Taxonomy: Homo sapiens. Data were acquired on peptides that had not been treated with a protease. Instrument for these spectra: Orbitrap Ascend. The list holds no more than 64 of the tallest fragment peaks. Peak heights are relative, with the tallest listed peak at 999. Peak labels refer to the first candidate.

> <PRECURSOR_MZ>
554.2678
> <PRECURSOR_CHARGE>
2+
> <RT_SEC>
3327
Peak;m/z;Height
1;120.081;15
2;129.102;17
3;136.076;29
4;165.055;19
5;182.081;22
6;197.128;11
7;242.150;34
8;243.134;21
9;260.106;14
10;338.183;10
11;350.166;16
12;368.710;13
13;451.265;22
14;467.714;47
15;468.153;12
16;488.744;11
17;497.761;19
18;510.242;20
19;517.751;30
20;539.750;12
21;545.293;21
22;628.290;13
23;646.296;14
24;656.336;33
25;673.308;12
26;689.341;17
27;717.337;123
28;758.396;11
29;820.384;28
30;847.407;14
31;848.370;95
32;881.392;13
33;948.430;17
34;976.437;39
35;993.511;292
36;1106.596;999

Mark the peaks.
  646.296 b5
  717.337 b6
  848.370 b7
  976.437 b8
  242.150 y2-H2O
  243.134 y2-NH3
  628.290 b5-H2O
  350.166 b6-H2O++
  689.341 a6
  820.384 a7

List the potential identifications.
REMQTAMQI (99%)

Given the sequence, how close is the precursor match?
With a calculated m/z of 554.2679, the error comes to -0.2 ppm.

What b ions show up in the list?
b5, b6, b7 and b8.

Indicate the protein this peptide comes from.
PABIR family member 2 (PABIR2, Q7Z309), residues 74 to 82.